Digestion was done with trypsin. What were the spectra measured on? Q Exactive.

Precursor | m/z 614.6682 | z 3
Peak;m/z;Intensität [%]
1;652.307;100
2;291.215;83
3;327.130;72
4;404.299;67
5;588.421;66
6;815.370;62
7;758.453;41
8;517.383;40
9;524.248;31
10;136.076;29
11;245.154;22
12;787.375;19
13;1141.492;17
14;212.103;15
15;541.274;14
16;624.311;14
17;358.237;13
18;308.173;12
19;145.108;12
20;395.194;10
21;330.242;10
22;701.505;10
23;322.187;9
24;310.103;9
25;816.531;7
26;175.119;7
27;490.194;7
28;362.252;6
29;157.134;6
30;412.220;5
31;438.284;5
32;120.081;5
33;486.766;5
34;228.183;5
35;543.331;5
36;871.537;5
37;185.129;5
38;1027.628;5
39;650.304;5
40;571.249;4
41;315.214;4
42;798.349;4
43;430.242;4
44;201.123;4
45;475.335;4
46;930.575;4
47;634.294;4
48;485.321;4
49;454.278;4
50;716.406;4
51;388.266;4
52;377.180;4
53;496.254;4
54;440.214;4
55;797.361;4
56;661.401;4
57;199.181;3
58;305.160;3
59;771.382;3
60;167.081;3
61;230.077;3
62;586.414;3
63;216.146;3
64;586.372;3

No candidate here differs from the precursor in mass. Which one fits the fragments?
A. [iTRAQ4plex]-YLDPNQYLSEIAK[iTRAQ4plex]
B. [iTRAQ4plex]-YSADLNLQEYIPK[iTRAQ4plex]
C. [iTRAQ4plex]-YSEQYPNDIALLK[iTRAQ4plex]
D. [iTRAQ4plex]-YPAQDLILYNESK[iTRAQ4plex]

The answer is C. b and y ions matched: 4 for A, 3 for B, 13 for C and 2 for D.

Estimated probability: 99%
Fragment matches: y1 at 291.215, y2 at 404.299, y3 at 517.383, y4 at 588.421, y5 at 701.505, y6 at 816.531, y7 at 930.575, y8 at 1027.628, b1 at 308.173, b3 at 524.248, b4 at 652.307, b5 at 815.370, b8 at 1141.492, b4-H2O at 634.294, b5-H2O at 797.361, b5-NH3 at 798.349, a3 at 496.254, a4 at 624.311, a5 at 787.375, internal IA-CO at 157.134, internal IA at 185.129, internal PN at 212.103, internal ND at 230.077, internal PND at 327.130, internal PNDI at 440.214, internal YPND at 490.194, Y immonium at 136.076, intact tag at 145.108